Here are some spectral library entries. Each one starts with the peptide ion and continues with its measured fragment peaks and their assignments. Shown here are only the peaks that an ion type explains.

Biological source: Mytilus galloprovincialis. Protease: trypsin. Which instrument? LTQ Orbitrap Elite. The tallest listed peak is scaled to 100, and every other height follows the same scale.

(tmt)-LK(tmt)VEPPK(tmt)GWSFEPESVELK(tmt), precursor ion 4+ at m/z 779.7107
120.081	16	imm F
159.091	6	imm W
230.170	100	cleaved tag
343.255	9	b(1)
376.276	47	y(1)
400.298	5	b(3)++
489.360	33	y(2)
600.391	10	y(3)-H2O
618.402	37	y(3)
700.507	8	b(2)
717.468	12	y(4)
804.501	34	y(5)
928.622	46	b(4)
933.534	7	y(6)
1030.596	40	y(7)
Confidence: secure

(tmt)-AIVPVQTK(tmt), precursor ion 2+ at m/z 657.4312
101.071	3	imm Q
230.170	100	cleaved tag
273.212	22	a(1)
301.207	76	b(1)
325.186	8	int PVQ
376.276	24	y(1)
386.296	30	a(2)
414.291	80	b(2)
426.235	4	int PVQT
477.323	18	y(2)
485.364	10	a(3)
513.359	42	b(3)
587.374	3	y(3)-H2O
588.354	4	y(3)-NH3
605.382	23	y(3)
681.485	3	a(5)
704.448	11	y(4)
709.479	8	b(5)
801.503	74	y(5)
900.576	9	y(6)
Confidence: secure